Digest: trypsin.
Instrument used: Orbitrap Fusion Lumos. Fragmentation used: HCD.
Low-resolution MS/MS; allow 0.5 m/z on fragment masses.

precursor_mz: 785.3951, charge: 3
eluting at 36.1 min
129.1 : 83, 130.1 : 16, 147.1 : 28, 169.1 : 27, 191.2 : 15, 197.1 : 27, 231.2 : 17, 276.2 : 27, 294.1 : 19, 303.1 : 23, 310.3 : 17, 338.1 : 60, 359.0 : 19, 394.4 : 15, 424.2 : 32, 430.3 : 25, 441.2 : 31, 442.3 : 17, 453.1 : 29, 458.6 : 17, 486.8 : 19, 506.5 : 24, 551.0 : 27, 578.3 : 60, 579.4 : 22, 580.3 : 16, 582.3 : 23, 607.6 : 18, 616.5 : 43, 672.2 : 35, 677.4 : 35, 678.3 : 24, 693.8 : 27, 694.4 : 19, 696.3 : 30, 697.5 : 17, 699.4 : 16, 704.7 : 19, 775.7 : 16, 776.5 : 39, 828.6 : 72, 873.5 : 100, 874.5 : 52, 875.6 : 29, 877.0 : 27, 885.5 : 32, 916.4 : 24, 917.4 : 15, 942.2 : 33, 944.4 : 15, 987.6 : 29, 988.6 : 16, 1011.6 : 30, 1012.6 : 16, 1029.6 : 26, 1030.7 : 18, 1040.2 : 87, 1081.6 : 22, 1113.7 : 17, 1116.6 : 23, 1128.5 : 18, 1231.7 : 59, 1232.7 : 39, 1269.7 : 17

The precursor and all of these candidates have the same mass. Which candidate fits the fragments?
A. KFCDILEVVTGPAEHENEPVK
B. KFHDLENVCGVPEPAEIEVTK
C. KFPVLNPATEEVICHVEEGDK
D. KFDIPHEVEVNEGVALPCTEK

Answer: C
Looking at matched b and y ions, we get 9 for A, 5 for B, 13 for C and 9 for D.

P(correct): 0.99
Assigned peaks:
y1-H2O+	129.1
y1+	147.1
b2+	276.2
y12++ or y19+++	693.8
b6+	699.4
y15++	828.6
y16++	885.5
y8+	916.4
y8+ 13C	917.4
y17++	942.2
y9+	1029.6
y9+ 13C	1030.7
y19++	1040.2
y20++	1113.7
y10+	1128.5